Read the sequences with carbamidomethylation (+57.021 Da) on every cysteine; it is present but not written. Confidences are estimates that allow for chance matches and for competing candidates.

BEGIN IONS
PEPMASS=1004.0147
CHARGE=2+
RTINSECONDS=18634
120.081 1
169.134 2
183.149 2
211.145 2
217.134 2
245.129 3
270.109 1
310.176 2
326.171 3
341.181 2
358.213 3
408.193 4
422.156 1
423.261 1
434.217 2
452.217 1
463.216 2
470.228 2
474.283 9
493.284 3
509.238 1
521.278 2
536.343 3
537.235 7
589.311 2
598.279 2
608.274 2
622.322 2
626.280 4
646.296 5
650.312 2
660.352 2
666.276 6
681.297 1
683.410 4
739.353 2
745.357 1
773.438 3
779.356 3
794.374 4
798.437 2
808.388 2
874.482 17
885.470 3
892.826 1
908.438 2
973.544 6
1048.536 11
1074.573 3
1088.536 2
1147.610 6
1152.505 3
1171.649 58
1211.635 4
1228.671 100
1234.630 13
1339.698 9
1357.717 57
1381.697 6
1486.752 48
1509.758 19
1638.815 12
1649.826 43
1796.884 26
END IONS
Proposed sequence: LPFYEEGPTVTLADLWR
Estimated probability: 99%
Elemental formula: C95H139N21O27 | Calculated mass: 2006.0149 Da | Cleavages seen: 12 of 16 | Precursor neutral mass: 2006.015 Da | Order taken from the database: L1-P2, P8-T9, L15-R17
Identified fragments: 120.08 -> imm. F, 183.15 -> a2, 211.15 -> b2, 217.13 -> internal PF-28, 245.13 -> internal PF, 358.21 -> b3, 408.19 -> internal PFY, 422.16 -> internal YEE, 474.28 -> y3, 493.28 -> a4, 521.28 -> b4, 537.24 -> internal PFYE, 589.31 -> y4, 622.32 -> a5, 650.31 -> b5, 660.35 -> y5, 666.28 -> internal PFYEE, 773.44 -> y6, 779.36 -> b6, 874.48 -> y7, 973.54 -> y8, 1171.65 -> y10, 1211.64 -> y11-17, 1228.67 -> y11, 1339.70 -> y12-18, 1357.72 -> y12, 1486.75 -> y13, 1649.83 -> y14, 1796.88 -> y15

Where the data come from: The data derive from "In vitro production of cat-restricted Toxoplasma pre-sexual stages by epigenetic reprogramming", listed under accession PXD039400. Organisms in this study: Homo sapiens and Toxoplasma gondii RH. Conditions of this sample: strain: RH AP2XII-1 mAID / AP2XI-2 mAID; material: infected human foreskin fibroblast cells; genotype: AP2XII-1 and AP2XI-2 conditional double knockdown (auxin-inducible degron); treatment: indole-3-acetic acid (AP2 depletion); time: 48 h; medium: DMEM with 10% fetal bovine serum. The protease here was trypsin. The mass spectrometer used for acquisition was Q Exactive HF.